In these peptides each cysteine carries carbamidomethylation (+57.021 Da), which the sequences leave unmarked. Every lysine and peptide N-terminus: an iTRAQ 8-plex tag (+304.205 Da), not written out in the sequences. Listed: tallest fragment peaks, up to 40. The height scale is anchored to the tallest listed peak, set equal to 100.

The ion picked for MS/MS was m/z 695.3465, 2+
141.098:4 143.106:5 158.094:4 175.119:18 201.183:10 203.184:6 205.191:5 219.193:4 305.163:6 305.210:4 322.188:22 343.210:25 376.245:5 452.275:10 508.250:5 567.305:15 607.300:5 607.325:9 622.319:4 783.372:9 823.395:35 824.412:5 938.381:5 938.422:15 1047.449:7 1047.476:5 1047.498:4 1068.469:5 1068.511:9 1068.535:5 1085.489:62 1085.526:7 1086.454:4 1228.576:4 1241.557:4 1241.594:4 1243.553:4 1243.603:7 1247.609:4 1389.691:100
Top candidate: FDSEVGEFR
Estimated probability: 99%
Close rivals: none
PTMs: only the fixed ones; Calculated monoisotopic mass: 1388.6879 Da; Precursor error: -6.8 ppm; Matched intensity: 55%; Bond coverage: 6 of 8; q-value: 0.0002; Observed mass: 1388.678 Da; Order taken from the database: S3-E4, G6-E7
Explained peaks: {"y1 +R": 175.119, "y2 +F": 322.188, "y4 +GE": 508.250, "y5 +V": 607.325, "y7 +SE": 823.395, "y8 +D": 938.422, "b1 +F": 452.275, "b2 +D": 567.305, "b4 +SE": 783.372, "b7 +VGE": 1068.511, "y1-17": 158.094, "y2-17": 305.163, "precursor": 1389.691}

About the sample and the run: Taxon: Felis catus. Recorded for this sample: time: 7 days post-infection. The proteins underwent trypsin digestion. Data acquired on TripleTOF 5600.